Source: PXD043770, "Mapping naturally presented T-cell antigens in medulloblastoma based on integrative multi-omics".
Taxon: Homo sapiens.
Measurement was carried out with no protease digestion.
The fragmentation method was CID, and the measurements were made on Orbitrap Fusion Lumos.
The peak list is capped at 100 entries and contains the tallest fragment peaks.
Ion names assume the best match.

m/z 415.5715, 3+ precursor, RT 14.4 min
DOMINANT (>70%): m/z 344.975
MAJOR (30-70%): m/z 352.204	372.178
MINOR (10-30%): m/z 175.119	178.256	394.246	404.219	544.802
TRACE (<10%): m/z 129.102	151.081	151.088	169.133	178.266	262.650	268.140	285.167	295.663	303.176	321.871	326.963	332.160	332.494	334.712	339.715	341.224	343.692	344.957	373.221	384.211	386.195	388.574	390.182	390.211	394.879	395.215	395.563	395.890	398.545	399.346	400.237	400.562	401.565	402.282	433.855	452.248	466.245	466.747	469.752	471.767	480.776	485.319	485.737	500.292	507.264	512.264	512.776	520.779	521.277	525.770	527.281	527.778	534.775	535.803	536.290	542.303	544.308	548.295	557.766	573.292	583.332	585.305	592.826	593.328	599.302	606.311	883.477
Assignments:
175.12 y1 +R
303.18 y2 +Q
295.66 y4(2+) +MR
352.20 y5(2+) +L
480.78 y7(2+) +KE
544.80 y8(2+) +Q
285.17 b2 +RQ
542.30 b4 +KE
471.77 b7(2+) +LMR
573.29 y4-17
343.69 y5-17(2+)
536.29 y8-17(2+)
268.14 b2-17
262.65 b4-18(2+)
527.28 b8-17(2+)
527.78 b8-17(2+) iso1
Possible sequences:
1. RQKELMRQR, probability 99%
Modifications: none
Molecular formula: C50H93N21O14S
Monoisotopic mass: 1243.6932 Da
Mass error: -0.4 ppm
Backbone bonds with an ion: 6 of 8
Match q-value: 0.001
From protein: GRB10-interacting GYF protein 2 (GIGYF2, Q6Y7W6)
Position in protein: 891-899
Species: Homo sapiens
Precursor neutral mass: 1243.693 Da